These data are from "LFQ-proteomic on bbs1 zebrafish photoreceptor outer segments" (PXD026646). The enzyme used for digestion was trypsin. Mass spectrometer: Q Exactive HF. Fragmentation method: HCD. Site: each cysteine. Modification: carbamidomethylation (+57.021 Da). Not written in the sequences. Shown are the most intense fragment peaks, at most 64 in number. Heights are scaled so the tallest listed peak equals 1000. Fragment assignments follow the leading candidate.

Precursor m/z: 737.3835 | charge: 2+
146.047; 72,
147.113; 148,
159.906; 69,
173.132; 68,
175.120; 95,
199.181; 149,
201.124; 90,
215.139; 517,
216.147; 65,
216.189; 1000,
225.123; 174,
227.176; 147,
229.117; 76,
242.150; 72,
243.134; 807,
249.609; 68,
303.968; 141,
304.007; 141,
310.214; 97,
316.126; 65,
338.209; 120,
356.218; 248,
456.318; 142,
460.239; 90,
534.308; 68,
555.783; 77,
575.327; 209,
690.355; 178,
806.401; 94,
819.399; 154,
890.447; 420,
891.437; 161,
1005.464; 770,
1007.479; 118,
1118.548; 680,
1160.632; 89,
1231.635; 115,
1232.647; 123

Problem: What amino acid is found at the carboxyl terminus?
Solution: That is arginine (R).

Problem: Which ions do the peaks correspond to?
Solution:
y1 +R: 175.120
y4 +TWI: 575.327
y5 +D: 690.355
y6 +E: 819.399
y7 +A: 890.447
y8 +D: 1005.464
y9 +L: 1118.548
y10 +I: 1231.635
b2 +EL: 243.134
b3 +I: 356.218
b2-H2O: 225.123
b3-H2O: 338.209
a2: 215.139
internal LI-CO: 199.181
internal LD-CO: 201.124
internal LI: 227.176
internal LD: 229.117
y10 13C: 1232.647

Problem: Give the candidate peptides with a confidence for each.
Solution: ELILDAEDTWIR, 99%